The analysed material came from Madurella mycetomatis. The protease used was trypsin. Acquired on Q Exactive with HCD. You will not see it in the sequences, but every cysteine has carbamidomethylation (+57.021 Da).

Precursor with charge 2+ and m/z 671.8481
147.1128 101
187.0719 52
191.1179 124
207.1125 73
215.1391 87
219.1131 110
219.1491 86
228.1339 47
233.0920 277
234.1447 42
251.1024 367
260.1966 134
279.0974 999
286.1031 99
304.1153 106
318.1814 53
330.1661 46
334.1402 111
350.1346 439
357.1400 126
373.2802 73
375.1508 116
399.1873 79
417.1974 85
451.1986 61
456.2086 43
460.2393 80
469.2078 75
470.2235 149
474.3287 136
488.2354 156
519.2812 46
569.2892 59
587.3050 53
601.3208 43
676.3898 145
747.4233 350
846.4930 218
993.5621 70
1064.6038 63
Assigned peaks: 147.1128: y1, 187.0719: internal DA, 191.1179: internal AF-CO, 215.1391: internal TL, 219.1131: internal AF, 251.1024: a2, 260.1966: y2, 279.0974: b2, 286.1031: internal SDT-H2O, 304.1153: internal SDT, 318.1814: internal AFV, 330.1661: internal DTL, 334.1402: internal DAF, 350.1346: b3, 373.2802: y3, 375.1508: internal ASDT, 417.1974: internal SDTL, 474.3287: y4, 676.3898: y6, 747.4233: y7, 846.4930: y8, 993.5621: y9, 1064.6038: y10
Putative peptide: YDAFVASDTLIK (0.99)
Elemental formula: C62H95N13O20
Monoisotopic mass: 1341.6816 Da
Explained intensity: 73%
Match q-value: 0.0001
Protein match: Ribosomal protein (MMYC01_210584, A0A175VN17)
Protein positions: 107-118
Neutral mass: 1341.682 Da
Order not fixed by the main ion series: Y1-D2, S7-D8